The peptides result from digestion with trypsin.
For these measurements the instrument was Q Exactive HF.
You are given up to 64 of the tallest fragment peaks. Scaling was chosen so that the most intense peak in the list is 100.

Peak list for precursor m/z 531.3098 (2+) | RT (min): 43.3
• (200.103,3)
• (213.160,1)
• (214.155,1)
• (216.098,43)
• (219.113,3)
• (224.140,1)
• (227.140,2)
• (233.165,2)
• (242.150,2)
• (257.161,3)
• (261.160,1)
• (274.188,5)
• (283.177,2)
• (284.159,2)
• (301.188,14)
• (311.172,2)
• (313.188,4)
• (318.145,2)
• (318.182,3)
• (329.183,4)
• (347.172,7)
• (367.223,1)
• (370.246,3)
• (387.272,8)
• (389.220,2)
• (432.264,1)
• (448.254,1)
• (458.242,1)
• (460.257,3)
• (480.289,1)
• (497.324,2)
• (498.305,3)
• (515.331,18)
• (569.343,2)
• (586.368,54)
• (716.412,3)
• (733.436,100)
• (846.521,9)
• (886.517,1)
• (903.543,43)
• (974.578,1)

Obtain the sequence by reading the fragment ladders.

The neutral mass of the precursor (m/z 531.3098, 2+) is 1060.605 Da.

With water plus a proton (19.018) as the starting point, the y ladder from the C-terminus reads:
y2 274.188: +255.170 = tentatively R + V, order unknown
y3 387.272: +113.084 = L/I
y4 515.331: +128.059 = Q
y5 586.368: +71.037 = A
y6 733.436: +147.068 = F
y7 846.521: +113.085 = L/I
y8 903.543: +57.022 = G
y9 974.578: +71.035 = A
Delta (MH+ - last y): 87.03 = S

Reading the b ions from the N-terminus, with a proton (1.007) as the start:
b? 216.098: +215.091 = tentatively N + T, or Q + S, order unknown
b? 329.183: +113.085 = L/I

Partial sequence: SAGLFAQL[255.170 Da]. Read L as L or I.

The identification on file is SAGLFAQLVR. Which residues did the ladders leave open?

255.170 Da is VR, whose residues add up to 255.170.
Calculated mass 1060.603 Da; observed 1060.605 Da.

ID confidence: 0.99
Fragment annotation: internal AQ = 200.103 | internal LV = 213.160 | internal QL-CO = 214.155 | b3 = 216.098 | internal FA = 219.113 | internal LF-CO = 233.165 | internal QL = 242.150 | y2-NH3 = 257.161 | internal LF = 261.160 | y2 = 274.188 | a4 = 301.188 | b4-H2O = 311.172 | internal AQL = 313.188 | internal GLF = 318.182 | b4 = 329.183 | internal FAQ = 347.172 | y6 2+ = 367.223 | y3-NH3 = 370.246 | y3 = 387.272 | internal AGLF = 389.220 | b5-H2O = 458.242 | internal LFAQ = 460.257 | y4-H2O = 497.324 | y4-NH3 = 498.305 | y4 = 515.331 | y5-NH3 = 569.343 | y5 = 586.368 | y6-NH3 = 716.412 | y6 = 733.436 | y7 = 846.521 | y8-NH3 = 886.517 | y8 = 903.543 | y9 = 974.578